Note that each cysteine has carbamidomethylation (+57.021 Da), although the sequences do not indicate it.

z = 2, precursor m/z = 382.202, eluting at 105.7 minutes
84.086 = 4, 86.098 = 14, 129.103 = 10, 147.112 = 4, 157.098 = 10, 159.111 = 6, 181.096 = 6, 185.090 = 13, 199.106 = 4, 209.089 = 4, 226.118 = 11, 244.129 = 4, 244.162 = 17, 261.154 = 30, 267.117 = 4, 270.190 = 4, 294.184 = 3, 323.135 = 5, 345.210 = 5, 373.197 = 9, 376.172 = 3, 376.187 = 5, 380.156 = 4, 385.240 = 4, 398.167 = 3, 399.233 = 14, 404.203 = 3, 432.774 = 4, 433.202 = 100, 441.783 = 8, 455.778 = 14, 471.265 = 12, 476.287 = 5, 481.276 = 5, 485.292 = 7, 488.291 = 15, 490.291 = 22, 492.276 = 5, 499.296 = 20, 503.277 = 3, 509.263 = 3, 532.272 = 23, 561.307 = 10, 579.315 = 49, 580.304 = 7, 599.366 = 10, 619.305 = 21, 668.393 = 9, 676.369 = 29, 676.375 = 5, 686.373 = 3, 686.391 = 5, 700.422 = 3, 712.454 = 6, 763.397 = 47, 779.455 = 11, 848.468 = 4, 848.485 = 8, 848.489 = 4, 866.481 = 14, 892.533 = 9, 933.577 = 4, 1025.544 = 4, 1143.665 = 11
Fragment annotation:
- 129.103: y1-H2O
- 147.112: y1
- 157.098: a2
- 185.090: b2
- 244.129: a3
- 244.162: y2
- 345.210: y3
- 373.197: prec-H2O 2+
- 433.202: internal PSFT
- 492.276: y4
- 561.307: y5-H2O
- 579.315: y5
- 676.369: y6
- 763.397: prec
Match: SPSFTPK
Certainty: 99%
Modified residues: none
Calculated mass: 762.3912 Da
Cleavages seen: 6 of 6
Protein: Polyphosphate kinase (ppk, A0A2A6XHT9)
Species: Helicobacter pylori
Observed mass: 762.389 Da
Order not shown by the fragments: none

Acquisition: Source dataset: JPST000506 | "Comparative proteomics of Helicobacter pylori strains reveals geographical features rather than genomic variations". Recorded for this sample: organism: Helicobacter pylori. Cleaved with trypsin.